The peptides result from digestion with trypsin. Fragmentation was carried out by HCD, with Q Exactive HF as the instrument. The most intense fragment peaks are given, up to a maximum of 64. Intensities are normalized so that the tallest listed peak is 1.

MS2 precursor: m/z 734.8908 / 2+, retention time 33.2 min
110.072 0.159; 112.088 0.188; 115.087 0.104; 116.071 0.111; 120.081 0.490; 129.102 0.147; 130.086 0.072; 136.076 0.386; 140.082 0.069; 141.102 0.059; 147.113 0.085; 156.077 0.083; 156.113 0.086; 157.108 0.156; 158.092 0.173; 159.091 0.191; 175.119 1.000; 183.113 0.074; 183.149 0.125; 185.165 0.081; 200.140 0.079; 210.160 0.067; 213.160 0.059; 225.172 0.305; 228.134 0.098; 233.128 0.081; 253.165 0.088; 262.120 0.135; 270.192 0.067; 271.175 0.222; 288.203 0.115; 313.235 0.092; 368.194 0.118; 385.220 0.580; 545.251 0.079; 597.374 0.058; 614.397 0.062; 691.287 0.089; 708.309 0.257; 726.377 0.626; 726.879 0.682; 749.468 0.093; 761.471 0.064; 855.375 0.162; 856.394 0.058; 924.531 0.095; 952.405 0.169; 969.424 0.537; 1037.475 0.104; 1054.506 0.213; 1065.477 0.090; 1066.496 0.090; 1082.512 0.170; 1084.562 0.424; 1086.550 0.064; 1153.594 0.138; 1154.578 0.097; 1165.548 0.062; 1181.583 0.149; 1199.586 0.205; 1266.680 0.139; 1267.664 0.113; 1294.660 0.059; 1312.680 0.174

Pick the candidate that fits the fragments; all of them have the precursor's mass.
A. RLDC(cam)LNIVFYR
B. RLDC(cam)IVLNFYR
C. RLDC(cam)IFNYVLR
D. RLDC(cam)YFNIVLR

Option D, RLDC(cam)YFNIVLR.

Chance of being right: 0.99
Fragment annotation: 112.088: imm R-NH3 | 120.081: imm F | 136.076: imm Y | 157.108: y_1-H2O+ | 158.092: y_1-NH3+ | 175.119: y_1+ | 185.165: IV-CO internal | 200.140: NI-CO internal | 213.160: IV internal | 228.134: NI internal | 253.165: b_2-NH3+ | 262.120: FN internal | 270.192: b_2+ | 271.175: y_2-NH3+ | 288.203: y_2+ | 368.194: b_3-NH3+ | 385.220: b_3+ | 545.251: b_4+ | 597.374: y_5-NH3+ | 614.397: y_5+ | 691.287: b_5-NH3+ | 708.309: b_5+ | 726.377: p-NH3++ | 726.879: p-NH3++ isotope | 761.471: y_6+ | 855.375: b_6+ | 924.531: y_7+ | 952.405: b_7-NH3+ | 969.424: b_7+ | 1065.477: b_8-NH3+ | 1082.512: b_8+ | 1084.562: y_8+ | 1181.583: b_9+ | 1199.586: y_9+ | 1294.660: b_10+ | 1312.680: y_10+